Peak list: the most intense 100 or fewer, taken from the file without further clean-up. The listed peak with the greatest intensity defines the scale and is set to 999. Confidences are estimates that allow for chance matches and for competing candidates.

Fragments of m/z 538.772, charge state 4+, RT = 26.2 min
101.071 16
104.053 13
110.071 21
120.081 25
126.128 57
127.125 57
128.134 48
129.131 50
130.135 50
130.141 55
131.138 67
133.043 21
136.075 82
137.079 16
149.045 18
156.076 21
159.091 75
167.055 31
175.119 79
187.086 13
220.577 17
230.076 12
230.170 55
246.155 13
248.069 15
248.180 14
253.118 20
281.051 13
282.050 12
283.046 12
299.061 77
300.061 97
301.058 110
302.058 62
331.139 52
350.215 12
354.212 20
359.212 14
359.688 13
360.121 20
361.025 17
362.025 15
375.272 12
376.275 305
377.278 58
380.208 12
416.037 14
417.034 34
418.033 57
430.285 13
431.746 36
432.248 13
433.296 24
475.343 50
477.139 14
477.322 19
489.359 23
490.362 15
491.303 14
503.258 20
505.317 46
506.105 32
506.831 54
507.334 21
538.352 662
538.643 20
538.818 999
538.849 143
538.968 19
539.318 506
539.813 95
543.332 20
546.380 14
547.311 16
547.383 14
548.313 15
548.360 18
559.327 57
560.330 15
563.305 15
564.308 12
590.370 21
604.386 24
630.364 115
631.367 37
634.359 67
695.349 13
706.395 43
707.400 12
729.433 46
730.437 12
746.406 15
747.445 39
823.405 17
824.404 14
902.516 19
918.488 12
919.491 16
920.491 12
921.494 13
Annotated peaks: 376.275 y1 +K(tmt) | 475.343 y2 +V | 590.370 y3 +D | 430.285 b2 +(tmt)-SL | 559.327 b3 +E | 630.364 b4 +A | 729.433 b5 +V | 477.139 internal SC(cam)ND | 133.043 immonium C(cam) | 230.170 cleaved tag | 126.128 tag reporter | 127.125 tag reporter | 128.134 tag reporter | 129.131 tag reporter | 130.135 tag reporter | 130.141 tag reporter | 131.138 tag reporter | 377.278 y1+i | 560.330 b3+i | 631.367 b4+i | 730.437 b5+i
Peptide candidates:
  (tmt)-SLEAVSC(cam)NDADGNDVK(tmt) (prob. 0.99)
Mods: a TMT 6/10/11-plex tag on the N-terminus, carbamidomethylation on C7 and a TMT 6/10/11-plex tag on K16; Formula: C82[13C]8H148N22[15N]2O34S; Calculated mass: 2151.0520 Da; Bonds covered: 7 of 15; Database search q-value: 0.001; Measured neutral mass: 2151.059 Da; Order taken from the database: S1-L2, S6-N13

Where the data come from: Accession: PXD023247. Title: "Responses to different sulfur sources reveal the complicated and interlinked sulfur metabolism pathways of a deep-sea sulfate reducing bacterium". Sample species: Oceanidesulfovibrio marinus. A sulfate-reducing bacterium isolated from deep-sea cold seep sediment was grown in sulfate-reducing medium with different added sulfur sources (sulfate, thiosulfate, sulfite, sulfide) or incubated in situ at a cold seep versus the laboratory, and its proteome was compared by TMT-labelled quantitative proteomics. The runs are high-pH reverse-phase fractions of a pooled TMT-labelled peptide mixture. Experimental condition: run type: fraction series; strain: CS1; material: cells. The proteins underwent trypsin digestion. Instrument and fragmentation method: Q Exactive Plus, HCD.